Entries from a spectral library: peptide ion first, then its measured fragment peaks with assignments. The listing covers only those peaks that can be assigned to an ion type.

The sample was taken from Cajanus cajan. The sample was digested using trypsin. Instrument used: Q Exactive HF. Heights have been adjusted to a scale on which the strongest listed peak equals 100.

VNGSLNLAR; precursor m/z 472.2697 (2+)
157.134:23 <LA-28 internal>;158.092:10 <y1-17>;175.119:37 <y1>;183.113:3 <SL-18 internal>;185.128:10 <LA internal>
186.124:8 <a2>;197.092:14 <b2-17>;200.139:5 <LN-28 internal>;201.124:6 <SL internal>;214.119:14 <b2>
228.134:13 <LN internal>;229.130:3 <y2-17>;246.157:12 <y2>;271.140:2 <b3>;341.143:3 <b4-17>
359.240:13 <y3>;456.256:11 <y4-17>;586.367:40 <y5>;673.400:20 <y6>;712.410:6 <y7-18>
713.394:3 <y7-17>;730.421:100 <y7>;826.454:3 <y8-18>;827.438:30 <y8-17>;844.463:62 <y8>
Reliability: high, 99%

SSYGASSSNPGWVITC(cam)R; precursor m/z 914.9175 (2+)
136.076:32 <Y immonium>;157.061:2 <b2-18>;159.092:2 <W immonium>;175.071:2 <b2>;175.119:13 <y1>
221.092:8 <YG internal>;292.128:3 <YGA internal>;308.125:4 <SYG internal>;318.122:2 <y2-17>;320.124:4 <b3-18>
335.149:3 <y2>;341.162:2 <PGW internal>;377.145:3 <b4-18>;395.155:4 <b4>;436.198:24 <y3>
440.229:4 <PGWV internal>;448.183:4 <b5-18>;466.190:6 <b5>;535.213:3 <b6-18>;549.282:29 <y4>
622.247:3 <b7-18>;648.349:29 <y5>;834.433:4 <y6>;891.450:13 <y7>;971.481:4 <y8-17>
988.503:100 <y8>;1102.545:23 <y9>;1189.580:26 <y10>;1276.606:24 <y11>;1363.641:39 <y12>
1434.677:9 <y13>;1491.702:10 <y14>
Reliability: high, 99%

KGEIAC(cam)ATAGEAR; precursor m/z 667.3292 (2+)
175.119:24 <y1>;246.156:24 <y2>;315.166:17 <b3>;604.304:23 <y6>;658.326:16 <precursor-18^2+>
675.342:25 <y7>;835.370:52 <y8>;906.410:100 <y9>;1019.498:28 <y10>;1205.556:65 <y12>
Reliability: high, 99%

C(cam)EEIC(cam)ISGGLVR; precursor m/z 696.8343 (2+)
133.043:15 <a1>;158.093:3 <y1-17>;175.119:21 <y1>;262.086:27 <a2>;272.069:3 <b2-18>
274.187:3 <y2>;290.080:42 <b2>;315.165:3 <ISGG internal>;391.129:4 <a3>;401.111:8 <b3-18>
419.123:59 <b3>;444.292:3 <y4>;501.312:5 <y5>;504.211:4 <a4>;532.207:5 <b4>
588.347:52 <y6>;701.430:27 <y7>;861.461:100 <y8>;974.547:46 <y9>;1085.576:3 <y10-18>
1103.589:43 <y10>;1232.634:3 <y11>
Reliability: high, 99%